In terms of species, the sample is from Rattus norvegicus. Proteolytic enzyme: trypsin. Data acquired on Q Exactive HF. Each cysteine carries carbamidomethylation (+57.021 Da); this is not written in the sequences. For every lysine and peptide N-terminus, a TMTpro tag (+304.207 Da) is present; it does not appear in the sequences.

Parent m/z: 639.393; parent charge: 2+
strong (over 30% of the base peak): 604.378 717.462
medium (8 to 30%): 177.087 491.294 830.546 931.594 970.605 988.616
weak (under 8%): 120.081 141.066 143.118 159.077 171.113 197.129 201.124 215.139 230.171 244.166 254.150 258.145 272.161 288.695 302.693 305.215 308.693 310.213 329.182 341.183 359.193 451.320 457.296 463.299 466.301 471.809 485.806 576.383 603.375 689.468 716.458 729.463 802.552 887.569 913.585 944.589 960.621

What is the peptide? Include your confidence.
WLLLTGISA (99%)

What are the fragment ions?
internal GI-CO at 143.118, y2-H2O+ at 159.077, internal GI at 171.113, y2+ at 177.087, internal LT-H2O at 197.129, internal IS at 201.124, internal LT at 215.139, internal GIS at 258.145, y3-H2O+ at 272.161, tag ion at 305.215, y4-H2O+ at 329.182, internal TGIS at 359.193, a1+ at 463.299, b1+ at 491.294, a2+ at 576.383, b2+ at 604.378, a3+ at 689.468, b3+ at 717.462, a4+ at 802.552, b4+ at 830.546, b5-H2O+ at 913.585, b5+ at 931.594, a6+ at 960.621, b6-H2O+ at 970.605, b6+ at 988.616